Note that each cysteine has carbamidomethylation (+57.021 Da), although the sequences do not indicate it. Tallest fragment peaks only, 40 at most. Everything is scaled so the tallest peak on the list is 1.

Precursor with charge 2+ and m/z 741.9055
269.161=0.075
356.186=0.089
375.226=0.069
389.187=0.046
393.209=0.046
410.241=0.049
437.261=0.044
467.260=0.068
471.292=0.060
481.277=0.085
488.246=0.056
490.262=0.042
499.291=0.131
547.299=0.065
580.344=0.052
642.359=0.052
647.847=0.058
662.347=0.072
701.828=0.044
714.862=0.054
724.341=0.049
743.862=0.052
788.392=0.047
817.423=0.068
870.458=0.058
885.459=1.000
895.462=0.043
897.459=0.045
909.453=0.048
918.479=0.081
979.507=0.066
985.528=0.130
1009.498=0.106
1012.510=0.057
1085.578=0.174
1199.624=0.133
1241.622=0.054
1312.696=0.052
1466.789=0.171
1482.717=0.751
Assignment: AVINTVPYDVVHR (confident)
Theoretical neutral mass: 1481.7991 Da
Precursor error: -1.8 ppm
Explained intensity: 40%
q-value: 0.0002
Order taken from the database: A1-V2, Y8-R13
Interpreted peaks:
  471.292 a5
  481.277 b5-H2O
  499.291 b5
  580.344 b6-H2O
  647.847 y11-H2O++
  788.392 y6
  885.459 y7
  1085.578 y9
  1199.624 y10
  1312.696 y11

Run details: Taxon: Homo sapiens. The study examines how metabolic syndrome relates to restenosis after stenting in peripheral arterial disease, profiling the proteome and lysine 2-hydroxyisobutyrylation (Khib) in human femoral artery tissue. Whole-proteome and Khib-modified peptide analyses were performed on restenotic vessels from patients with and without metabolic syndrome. Peptides were generated by digestion with trypsin. Data were collected on timsTOF Pro. Fragments with a clear isotope pattern were recalculated as singly charged ions.